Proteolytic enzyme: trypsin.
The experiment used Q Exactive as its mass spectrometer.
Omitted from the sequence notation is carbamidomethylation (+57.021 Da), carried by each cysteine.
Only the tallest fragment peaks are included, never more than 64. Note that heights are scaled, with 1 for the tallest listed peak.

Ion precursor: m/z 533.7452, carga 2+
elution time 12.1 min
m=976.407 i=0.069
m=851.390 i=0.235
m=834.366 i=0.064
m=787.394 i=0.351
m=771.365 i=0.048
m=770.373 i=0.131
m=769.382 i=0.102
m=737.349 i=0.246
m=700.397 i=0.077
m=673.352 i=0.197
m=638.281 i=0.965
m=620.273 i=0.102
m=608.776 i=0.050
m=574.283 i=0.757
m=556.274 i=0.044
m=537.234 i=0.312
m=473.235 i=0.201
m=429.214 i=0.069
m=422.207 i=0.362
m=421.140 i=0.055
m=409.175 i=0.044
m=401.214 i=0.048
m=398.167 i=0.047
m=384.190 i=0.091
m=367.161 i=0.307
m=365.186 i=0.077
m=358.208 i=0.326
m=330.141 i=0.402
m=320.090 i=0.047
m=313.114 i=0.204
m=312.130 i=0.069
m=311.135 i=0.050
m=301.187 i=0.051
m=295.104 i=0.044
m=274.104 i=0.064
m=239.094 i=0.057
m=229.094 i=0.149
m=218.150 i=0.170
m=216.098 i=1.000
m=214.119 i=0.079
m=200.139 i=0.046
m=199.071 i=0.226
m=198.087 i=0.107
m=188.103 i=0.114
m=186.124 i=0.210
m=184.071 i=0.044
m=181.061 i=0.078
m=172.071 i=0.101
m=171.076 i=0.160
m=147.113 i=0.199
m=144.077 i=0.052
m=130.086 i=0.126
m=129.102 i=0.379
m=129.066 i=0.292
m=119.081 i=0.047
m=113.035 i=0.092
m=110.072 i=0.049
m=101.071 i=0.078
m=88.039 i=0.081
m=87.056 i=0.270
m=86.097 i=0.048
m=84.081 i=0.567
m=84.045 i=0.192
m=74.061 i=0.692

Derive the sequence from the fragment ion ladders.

Precursor (2+) at m/z 533.7452: neutral mass 1065.476 Da.

From the C-terminus, the y series, with water plus one proton (19.018) as its origin:
y1 147.113: +128.095 = K
y2 218.150: +71.037 = A
y3 365.186: +147.036 = M(+15.99)
y4 422.207: +57.021 = G
y5 537.234: +115.027 = D
y6 638.281: +101.047 = T
y7 737.349: +99.068 = V
y8 851.390: +114.041 = N
Going from the last y ion to the whole peptide (MH+): 215.09 = a gap that may be N + T, or Q + S (this step gives no order)

Take a proton (1.007) as the start and read the b series from the N-terminus:
b2 216.098: +215.091 = a gap that may be N + T, or Q + S (this step gives no order)
b3 330.141: +114.043 = N
b4 429.214: +99.073 = V

That gives [gap 215.091]NVTDGM(ox)AK; these steps do not settle the rest.

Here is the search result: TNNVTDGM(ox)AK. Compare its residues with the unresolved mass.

The gap of 215.091 is TN, calculated 215.091.
The whole peptide comes to 1065.476 Da, against 1065.476 measured.

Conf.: 99%
What each peak is: 74.061 a1 | 84.081 K-NH3 immonium | 87.056 N immonium | 88.039 D immonium | 129.102 y1-H2O | 130.086 y1-NH3 | 147.113 y1 | 186.124 internal-NV-CO | 188.103 a2 | 198.087 b2-H2O | 199.071 b2-NH3 | 200.139 y2-H2O | 214.119 internal-NV | 216.098 b2 | 218.150 y2 | 229.094 internal-NN | 274.104 internal-TDG | 301.187 y3-CH4SO | 311.135 y6-NH3 2+ | 312.130 b3-H2O | 313.114 b3-NH3 | 320.090 internal-DGM(ox) | 330.141 b3 | 358.208 y4-CH4SO | 365.186 y3 | 401.214 a4 | 421.140 internal-TDGM(ox) | 422.207 y4 | 429.214 b4 | 473.235 y5-CH4SO | 537.234 y5 | 574.283 y6-CH4SO | 620.273 y6-H2O | 638.281 y6 | 673.352 y7-CH4SO | 737.349 y7 | 787.394 y8-CH4SO | 834.366 y8-NH3 | 851.390 y8